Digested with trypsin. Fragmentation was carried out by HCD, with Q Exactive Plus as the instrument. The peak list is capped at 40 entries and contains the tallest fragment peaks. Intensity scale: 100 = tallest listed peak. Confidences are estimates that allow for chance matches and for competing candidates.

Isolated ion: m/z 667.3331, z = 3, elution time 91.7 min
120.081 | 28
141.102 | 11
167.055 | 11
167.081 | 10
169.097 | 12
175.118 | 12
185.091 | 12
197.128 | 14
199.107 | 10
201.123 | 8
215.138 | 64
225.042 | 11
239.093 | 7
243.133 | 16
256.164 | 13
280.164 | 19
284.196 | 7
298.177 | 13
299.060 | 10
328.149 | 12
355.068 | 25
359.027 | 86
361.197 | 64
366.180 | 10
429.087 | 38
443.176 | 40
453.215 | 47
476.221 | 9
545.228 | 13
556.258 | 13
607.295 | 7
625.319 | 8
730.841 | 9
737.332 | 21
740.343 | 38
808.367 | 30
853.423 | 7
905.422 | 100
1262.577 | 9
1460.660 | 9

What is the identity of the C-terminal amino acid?
Arginine, symbol R.

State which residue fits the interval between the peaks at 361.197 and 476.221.
Here the gap is 115.024, a match for aspartate (D) with its residue mass of 115.027.

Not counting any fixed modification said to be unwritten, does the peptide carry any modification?
No.

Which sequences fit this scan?
EIPSLPTEDLPANFDWR - confident, 99%

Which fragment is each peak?
905.42,y7
361.20,y2
215.14,a2
453.22,y7^2
443.18,PTED internal
808.37,y6
120.08,imm(F)
737.33,y5
280.16,IPS-H2O internal
243.13,b2
556.26,PTEDL internal
298.18,IPS internal
328.15,PTE internal
175.12,y1
169.10,PA internal
185.09,PS internal
141.10,PA-CO internal
167.08,PS-H2O internal
199.11,PT internal
476.22,y3
730.84,y12^2
1262.58,y10
201.12,SL internal
625.32,PSLPTE internal

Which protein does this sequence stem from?
Uncharacterized protein (AXG93_1593s1690, A0A176WM34), residues 149 to 165.